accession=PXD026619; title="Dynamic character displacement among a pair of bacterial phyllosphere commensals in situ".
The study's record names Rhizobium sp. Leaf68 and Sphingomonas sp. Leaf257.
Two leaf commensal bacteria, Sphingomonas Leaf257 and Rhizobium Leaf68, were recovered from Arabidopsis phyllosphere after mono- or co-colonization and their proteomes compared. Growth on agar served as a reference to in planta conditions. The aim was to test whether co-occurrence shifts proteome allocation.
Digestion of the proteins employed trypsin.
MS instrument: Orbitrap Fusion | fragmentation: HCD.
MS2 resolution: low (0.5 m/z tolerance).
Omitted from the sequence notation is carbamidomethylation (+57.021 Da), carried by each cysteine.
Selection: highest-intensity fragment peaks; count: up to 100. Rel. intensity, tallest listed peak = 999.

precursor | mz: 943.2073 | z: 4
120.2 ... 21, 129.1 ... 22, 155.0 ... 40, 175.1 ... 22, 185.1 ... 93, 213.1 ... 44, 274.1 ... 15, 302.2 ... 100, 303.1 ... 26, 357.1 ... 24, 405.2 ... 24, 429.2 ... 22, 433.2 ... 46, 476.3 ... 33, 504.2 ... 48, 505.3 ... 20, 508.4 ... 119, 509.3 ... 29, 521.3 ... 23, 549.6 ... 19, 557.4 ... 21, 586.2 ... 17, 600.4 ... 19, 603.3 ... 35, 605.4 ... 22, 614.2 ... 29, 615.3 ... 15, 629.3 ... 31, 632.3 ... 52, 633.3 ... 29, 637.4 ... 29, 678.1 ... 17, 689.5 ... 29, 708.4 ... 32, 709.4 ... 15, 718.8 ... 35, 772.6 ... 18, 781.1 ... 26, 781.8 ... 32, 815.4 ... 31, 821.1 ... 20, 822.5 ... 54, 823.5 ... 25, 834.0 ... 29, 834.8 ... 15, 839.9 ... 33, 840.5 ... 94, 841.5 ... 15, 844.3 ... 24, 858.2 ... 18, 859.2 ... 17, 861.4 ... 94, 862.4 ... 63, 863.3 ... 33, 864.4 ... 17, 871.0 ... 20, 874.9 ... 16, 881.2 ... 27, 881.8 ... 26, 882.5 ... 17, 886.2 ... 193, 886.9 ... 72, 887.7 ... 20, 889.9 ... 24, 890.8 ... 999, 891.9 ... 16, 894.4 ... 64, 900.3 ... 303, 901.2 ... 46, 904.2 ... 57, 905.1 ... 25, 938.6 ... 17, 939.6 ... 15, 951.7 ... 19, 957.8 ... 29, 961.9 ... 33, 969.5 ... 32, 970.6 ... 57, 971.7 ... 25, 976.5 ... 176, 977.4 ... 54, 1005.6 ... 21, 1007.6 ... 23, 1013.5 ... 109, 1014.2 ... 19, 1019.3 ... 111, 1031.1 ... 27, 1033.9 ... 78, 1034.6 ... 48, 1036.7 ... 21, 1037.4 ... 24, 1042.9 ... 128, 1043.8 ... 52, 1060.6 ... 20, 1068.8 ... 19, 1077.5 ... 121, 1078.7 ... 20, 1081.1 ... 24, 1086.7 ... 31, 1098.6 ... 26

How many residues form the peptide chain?
36 residues in total.

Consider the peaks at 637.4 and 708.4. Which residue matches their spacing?
Observed 71.0, residue mass 71.0, matched to alanine (A).

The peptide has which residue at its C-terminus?
Arginine (R).

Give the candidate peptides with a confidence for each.
VIPGFMAQGGDPTGTGMSGSDKPNLKQEFNAEPHVR, secure

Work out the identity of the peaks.
- y(1), 175.1
- y(4), 508.4
- y(5), 637.4
- y(6), 708.4
- y(7), 822.5
- y(8), 969.5
- y(9), 1098.6
- y(19)++, 1077.5
- y(28)+++, 976.5
- y(29)+++, 1019.3
- y(30)+++, 1042.9
- b(2), 213.1
- a(2), 185.1
- immonium F, 120.2
- y(4) isotope, 509.3
- y(6) isotope, 709.4
- y(7) isotope, 823.5

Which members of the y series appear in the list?
y1, y4, y5, y6, y7, y8, y9, y19, y28, y29 and y30.